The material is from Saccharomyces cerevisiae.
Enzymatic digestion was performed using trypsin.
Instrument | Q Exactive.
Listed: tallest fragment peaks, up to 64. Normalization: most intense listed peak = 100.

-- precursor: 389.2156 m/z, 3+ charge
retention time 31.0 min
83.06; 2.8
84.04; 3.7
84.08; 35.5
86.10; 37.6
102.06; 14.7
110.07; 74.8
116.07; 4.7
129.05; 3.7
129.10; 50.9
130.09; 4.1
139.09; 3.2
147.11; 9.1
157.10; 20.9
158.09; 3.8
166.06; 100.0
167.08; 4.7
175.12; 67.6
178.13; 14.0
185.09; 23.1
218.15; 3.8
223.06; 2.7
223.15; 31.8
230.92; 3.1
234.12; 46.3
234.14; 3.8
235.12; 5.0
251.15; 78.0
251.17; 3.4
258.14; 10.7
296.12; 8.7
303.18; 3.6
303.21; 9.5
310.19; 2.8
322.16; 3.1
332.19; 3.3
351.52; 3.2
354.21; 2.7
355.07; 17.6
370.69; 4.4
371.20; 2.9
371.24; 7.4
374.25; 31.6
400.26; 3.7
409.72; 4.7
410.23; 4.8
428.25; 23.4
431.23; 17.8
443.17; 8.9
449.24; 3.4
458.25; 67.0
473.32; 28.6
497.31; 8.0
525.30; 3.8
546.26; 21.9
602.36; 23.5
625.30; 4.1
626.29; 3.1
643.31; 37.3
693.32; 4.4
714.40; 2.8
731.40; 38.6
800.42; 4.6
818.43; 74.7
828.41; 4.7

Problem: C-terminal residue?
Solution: It is arginine (R).

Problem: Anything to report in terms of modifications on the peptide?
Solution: No modifications to list.

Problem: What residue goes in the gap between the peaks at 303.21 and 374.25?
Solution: The gap equals 71.04 and corresponds to alanine (A), which has a residue mass of 71.04.

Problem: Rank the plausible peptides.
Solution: IHPSEEVAKR [99%]

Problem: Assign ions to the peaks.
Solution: y1 (175.12) | y2 (303.21) | y3 (374.25) | y4 (473.32) | y5 (602.36) | y6 (731.40) | y7 (818.43) | y7 2+ (409.72) | y8 2+ (458.25) | y9 3+ (351.52) | b2 (251.15) | b6 (693.32) | y1-NH3 (158.09) | y7-H2O (800.42) | y8-H2O 2+ (449.24) | a2 (223.15) | int. PS-CO (157.10) | int. PS-H2O (167.08) | int. PS (185.09) | int. EVAK (428.25) | int. PSEE (443.17) | E-H2O immonium (84.04) | K-NH3 immonium (84.08) | L/I immonium (86.10) | E immonium (102.06) | H immonium (110.07)